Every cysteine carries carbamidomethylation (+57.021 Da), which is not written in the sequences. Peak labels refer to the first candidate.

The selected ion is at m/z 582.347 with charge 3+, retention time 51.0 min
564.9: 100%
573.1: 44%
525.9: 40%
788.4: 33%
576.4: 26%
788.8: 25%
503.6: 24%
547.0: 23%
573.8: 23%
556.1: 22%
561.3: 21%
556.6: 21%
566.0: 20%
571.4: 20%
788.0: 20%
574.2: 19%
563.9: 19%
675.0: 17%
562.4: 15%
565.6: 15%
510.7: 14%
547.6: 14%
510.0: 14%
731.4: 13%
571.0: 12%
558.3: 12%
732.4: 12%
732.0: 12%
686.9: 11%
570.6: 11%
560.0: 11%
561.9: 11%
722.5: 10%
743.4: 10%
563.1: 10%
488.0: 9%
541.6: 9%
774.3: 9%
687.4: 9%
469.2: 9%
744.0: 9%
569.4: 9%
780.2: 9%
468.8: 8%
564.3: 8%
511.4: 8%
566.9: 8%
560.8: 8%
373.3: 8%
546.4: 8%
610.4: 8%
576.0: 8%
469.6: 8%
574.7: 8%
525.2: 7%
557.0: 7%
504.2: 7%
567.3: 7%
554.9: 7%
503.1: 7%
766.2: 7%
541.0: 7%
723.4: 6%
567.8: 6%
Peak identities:
- y3, 373.3
- y8^2, 503.6
- y10^2, 610.4
- y12^2, 731.4
- y13^2, 788.4
- y13^3, 525.9
- b12^2, 686.9
- b13^2, 743.4
Possible identities:
1. GILNKLTPEKYDLLK, 0.90
Modified residues: none; Theoretical neutral mass: 1744.0135 Da; Explained intensity: 15%

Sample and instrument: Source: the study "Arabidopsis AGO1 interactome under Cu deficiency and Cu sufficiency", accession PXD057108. Origin (species): Arabidopsis thaliana. Sample details: strain: Col-0; material: seedlings; time: 12 days growth; extract: Strep-Tactin affinity purification of TST-AGO1 complexes. Protein digestion was performed with trypsin. MS/MS on Orbitrap Fusion, fragmentation by CID. Low-resolution MS/MS; allow 0.5 m/z on fragment masses.